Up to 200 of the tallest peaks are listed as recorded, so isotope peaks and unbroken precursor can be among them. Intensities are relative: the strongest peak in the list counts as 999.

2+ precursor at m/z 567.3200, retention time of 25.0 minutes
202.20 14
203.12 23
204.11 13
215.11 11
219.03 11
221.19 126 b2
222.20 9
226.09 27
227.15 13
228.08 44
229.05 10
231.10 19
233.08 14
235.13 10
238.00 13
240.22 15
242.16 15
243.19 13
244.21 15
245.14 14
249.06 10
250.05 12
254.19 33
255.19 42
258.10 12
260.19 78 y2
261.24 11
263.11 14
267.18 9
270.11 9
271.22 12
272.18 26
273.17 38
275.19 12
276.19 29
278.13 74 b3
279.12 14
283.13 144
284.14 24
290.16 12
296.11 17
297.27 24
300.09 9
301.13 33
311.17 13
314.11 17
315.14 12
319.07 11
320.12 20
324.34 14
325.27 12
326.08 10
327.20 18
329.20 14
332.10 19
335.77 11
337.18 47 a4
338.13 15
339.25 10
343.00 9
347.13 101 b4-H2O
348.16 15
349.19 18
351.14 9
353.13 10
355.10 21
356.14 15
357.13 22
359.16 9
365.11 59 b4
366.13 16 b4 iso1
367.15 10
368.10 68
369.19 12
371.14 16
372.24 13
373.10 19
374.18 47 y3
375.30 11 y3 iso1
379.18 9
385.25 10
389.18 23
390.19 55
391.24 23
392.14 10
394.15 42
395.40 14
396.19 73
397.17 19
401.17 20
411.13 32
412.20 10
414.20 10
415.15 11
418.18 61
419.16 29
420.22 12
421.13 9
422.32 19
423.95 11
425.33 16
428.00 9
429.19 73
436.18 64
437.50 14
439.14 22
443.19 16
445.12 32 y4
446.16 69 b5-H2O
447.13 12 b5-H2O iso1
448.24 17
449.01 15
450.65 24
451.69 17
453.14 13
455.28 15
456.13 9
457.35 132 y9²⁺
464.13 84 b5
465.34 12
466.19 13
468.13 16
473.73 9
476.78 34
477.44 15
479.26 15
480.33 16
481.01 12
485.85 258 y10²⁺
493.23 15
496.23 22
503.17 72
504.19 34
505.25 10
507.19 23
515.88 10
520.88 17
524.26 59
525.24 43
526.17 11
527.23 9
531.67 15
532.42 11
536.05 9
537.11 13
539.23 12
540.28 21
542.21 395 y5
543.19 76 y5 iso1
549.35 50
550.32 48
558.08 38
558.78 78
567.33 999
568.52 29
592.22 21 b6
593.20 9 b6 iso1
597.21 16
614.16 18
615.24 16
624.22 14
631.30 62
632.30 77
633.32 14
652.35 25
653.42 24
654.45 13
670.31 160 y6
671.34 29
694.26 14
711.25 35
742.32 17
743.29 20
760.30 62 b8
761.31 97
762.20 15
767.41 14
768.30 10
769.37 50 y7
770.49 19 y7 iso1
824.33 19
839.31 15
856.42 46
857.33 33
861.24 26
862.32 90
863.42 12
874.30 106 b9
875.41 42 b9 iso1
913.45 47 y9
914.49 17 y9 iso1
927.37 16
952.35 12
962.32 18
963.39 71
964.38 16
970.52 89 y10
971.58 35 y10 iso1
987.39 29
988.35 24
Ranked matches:
#1 YGGSVKPANIK (99%)
Mods: none | Chemical formula: C51H84N14O15 | Calculated monoisotopic mass: 1132.6241 Da | Precursor error: +1.2 ppm | Matched intensity: 32% | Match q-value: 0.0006 | Protein's organism: Bacillus subtilis | Measured neutral mass: 1132.625 Da | Residues the ladder does not order: I10-K11

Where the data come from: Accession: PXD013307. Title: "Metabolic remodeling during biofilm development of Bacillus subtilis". The origin of the sample is Bacillus subtilis subsp. subtilis NCIB 3610 = ATCC 6051 = DSM 10. Sample conditions: strain: NCIB 3610; material: pellicle biofilm cells; time: 28 h. Proteolysis: trypsin. Which fragmentation method? HCD. Expect fragment mass errors of up to 0.5 m/z.